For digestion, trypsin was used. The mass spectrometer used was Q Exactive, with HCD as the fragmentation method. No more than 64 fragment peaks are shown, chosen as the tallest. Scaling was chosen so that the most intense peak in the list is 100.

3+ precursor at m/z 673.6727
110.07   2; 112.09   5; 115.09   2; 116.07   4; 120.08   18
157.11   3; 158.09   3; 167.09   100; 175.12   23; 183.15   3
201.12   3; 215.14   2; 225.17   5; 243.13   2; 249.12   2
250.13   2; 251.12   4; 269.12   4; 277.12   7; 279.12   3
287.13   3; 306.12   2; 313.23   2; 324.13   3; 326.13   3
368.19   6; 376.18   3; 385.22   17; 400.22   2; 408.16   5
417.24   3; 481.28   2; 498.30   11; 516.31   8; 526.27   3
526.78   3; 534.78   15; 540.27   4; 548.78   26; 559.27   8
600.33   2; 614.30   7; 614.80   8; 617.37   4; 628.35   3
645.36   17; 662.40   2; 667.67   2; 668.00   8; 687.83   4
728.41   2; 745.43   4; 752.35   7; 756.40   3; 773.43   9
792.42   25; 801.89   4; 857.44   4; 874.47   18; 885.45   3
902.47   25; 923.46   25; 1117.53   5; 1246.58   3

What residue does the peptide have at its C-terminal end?
R, that is, arginine.

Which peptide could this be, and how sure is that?
#1 RLDLFQEH(+57.02)MFEVLER 90%

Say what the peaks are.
{"y1 +R": 175.12, "y3 +LE": 417.24, "y4 +V": 516.31, "y6 +FE": 792.42, "y7 +M": 923.46, "y8 +H(+57.02)": 1117.53, "y8^2+": 559.27, "y9 +E": 1246.58, "b3 +RLD": 385.22, "b4 +L": 498.30, "b5 +F": 645.36, "b6 +Q": 773.43, "b7 +E": 902.47, "b8^2+ +H(+57.02)": 548.78, "b9^2+ +M": 614.30, "b10^2+ +F": 687.83, "b11^2+ +E": 752.35, "b12^2+ +V": 801.89, "y1-H2O": 157.11, "y1-NH3": 158.09, "y2-NH3": 287.13, "y3-NH3": 400.22, "b3-NH3": 368.19, "b4-NH3": 481.28, "b5-NH3": 628.35, "b6-NH3": 756.40, "b7-NH3": 885.45, "b8-NH3^2+": 540.27, "a5": 617.37, "a6": 745.43, "a7": 874.47, "parent-H2O^3+": 667.67, "parent-NH3^3+": 668.00, "internal LE-CO": 215.14, "internal LE": 243.13, "internal FE-CO": 249.12, "internal MF-CO": 251.12, "internal FE": 277.12, "internal MF": 279.12, "internal EH(+57.02)-H2O": 306.12, "internal EH(+57.02)": 324.13, "internal H(+57.02)M": 326.13, "internal DLF": 376.18, "internal MFE": 408.16, "immonium H": 110.07, "immonium R-NH3": 112.09, "immonium F": 120.08, "b9^2+ 13C": 614.80}

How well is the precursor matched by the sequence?
Theoretical m/z = 673.6754, thus error = -4.0 ppm.

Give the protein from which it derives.
Protein polybromo-1 (PBRM1, Q86U86), residues 836 to 850.